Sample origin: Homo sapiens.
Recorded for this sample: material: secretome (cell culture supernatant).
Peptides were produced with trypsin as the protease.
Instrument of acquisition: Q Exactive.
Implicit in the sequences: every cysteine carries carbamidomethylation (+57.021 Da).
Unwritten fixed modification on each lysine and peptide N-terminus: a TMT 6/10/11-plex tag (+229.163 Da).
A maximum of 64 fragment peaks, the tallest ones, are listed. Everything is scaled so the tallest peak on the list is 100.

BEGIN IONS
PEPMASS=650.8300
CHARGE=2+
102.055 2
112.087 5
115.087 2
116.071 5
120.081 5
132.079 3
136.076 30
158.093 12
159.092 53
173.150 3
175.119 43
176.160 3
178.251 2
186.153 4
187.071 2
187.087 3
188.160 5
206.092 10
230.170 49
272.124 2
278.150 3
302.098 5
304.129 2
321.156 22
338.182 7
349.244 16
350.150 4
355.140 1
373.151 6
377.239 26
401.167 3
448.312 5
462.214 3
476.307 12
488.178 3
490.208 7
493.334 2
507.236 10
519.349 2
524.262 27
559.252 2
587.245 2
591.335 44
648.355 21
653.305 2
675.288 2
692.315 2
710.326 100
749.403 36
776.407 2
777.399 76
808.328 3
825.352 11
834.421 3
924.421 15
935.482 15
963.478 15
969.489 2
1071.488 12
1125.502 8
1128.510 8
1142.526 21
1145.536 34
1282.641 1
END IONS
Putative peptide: FVDGEWYR (99%)
Modifications: only the fixed ones
Elemental formula: C59[13C]4H86N13[15N]O16
Error: +0.3 ppm
Share of listed intensity explained: 82%
Backbone bonds with an ion: 7 of 7
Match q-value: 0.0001
Protein match: Staphylococcal nuclease domain-containing protein 1 (SND1, Q7KZF4)
Location: 740-747
Neutral mass: 1299.645 Da
Annotated peaks:
710.326,y5
777.399,b5
159.092,immonium W
230.170,intact tag
591.335,b3
175.119,y1
749.403,a5
136.076,immonium Y
524.262,y3
377.239,b1
321.156,y2-NH3
648.355,b4
349.244,a1
963.478,b6
924.421,y7
935.482,a6
476.307,b2
158.093,y1-NH3
825.352,y6
507.236,y3-NH3
338.182,y2
373.151,GEW internal
448.312,a2
120.081,immonium F
302.098,DGE internal
112.087,immonium R-NH3
350.150,WY internal
808.328,y6-NH3
488.178,DGEW internal
401.167,VDGE internal
187.071,GE internal
102.055,immonium E
272.124,VDG internal
653.305,y4
692.315,y5-H2O
355.140,GEW-H2O internal